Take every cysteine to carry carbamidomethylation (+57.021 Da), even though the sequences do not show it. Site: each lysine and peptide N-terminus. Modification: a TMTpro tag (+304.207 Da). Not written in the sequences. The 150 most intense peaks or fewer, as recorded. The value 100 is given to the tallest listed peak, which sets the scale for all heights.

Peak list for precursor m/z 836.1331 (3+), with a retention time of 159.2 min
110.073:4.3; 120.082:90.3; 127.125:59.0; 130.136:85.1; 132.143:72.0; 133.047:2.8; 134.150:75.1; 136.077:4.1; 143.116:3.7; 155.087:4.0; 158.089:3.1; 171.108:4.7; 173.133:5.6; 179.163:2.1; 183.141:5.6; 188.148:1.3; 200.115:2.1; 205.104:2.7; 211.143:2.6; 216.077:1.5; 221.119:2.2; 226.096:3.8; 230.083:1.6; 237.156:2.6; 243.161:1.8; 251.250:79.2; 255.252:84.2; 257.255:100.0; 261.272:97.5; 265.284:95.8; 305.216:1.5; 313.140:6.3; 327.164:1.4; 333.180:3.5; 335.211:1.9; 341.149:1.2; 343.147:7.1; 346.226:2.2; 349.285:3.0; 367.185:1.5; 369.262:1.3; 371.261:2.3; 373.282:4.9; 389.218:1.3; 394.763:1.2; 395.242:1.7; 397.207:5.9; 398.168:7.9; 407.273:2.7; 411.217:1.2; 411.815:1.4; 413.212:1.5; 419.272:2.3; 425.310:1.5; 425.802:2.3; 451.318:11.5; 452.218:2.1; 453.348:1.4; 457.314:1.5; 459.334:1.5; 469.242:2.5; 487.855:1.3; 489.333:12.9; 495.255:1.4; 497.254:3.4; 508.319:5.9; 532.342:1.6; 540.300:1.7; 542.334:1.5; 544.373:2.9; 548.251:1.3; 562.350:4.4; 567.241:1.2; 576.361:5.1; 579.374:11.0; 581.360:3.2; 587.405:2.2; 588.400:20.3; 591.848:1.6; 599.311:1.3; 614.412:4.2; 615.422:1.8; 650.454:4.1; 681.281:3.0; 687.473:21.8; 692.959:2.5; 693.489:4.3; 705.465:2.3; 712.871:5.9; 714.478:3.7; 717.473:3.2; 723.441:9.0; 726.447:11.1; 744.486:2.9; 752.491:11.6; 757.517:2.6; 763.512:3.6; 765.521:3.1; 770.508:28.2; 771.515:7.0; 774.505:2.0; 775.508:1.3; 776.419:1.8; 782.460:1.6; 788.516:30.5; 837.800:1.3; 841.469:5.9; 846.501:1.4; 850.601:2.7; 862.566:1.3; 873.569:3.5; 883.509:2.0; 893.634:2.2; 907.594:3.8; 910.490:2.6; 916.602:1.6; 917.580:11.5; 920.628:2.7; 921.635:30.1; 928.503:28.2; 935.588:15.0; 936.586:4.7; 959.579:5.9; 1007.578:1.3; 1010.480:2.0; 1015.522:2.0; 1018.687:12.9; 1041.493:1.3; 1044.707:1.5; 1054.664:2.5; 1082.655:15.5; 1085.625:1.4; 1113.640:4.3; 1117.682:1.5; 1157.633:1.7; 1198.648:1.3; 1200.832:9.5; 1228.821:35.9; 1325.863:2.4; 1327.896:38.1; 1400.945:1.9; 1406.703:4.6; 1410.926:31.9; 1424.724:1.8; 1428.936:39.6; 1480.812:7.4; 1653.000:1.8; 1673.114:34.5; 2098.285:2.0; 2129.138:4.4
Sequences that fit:
#1 IAVVTFFPENGVSDFQK 99%
Modified residues: only the fixed ones | Mass error: +0.4 ppm | Matched intensity: 40% | Precursor neutral mass: 2505.377 Da | Order not fixed by the main ion series: I1-A2, P8-E9, N10-V12
Annotation: 120.082 = F immonium, 127.125 = reporter ion, 130.136 = reporter ion, 132.143 = reporter ion, 134.150 = reporter ion, 305.216 = cleaved tag, 398.168 = internal PENG, 451.318 = y1, 489.333 = b2, 495.255 = internal VTFF, 562.350 = y2-NH3, 579.374 = y2, 588.400 = b3, 687.473 = b4, 712.871 = y10(2+), 726.447 = y3, 770.508 = b5-H2O, 771.515 = b5-H2O 13C, 788.516 = b5, 841.469 = y4, 907.594 = a6, 910.490 = y5-H2O, 917.580 = b6-H2O, 928.503 = y5, 935.588 = b6, 936.586 = b6 13C, 1054.664 = a7, 1082.655 = b7, 1198.648 = y8, 1406.703 = y10-H2O, 1424.724 = y10

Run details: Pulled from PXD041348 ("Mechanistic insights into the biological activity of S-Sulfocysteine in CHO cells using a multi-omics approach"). The sample derives from Cricetulus griseus. Sample details: run type: fraction series; strain: CHO-K1 GS; material: cells; extract: tryptic peptides, high pH reversed-phase fraction; fraction: fraction 4. Cleavage enzyme: trypsin. Acquisition was done on timsTOF Pro.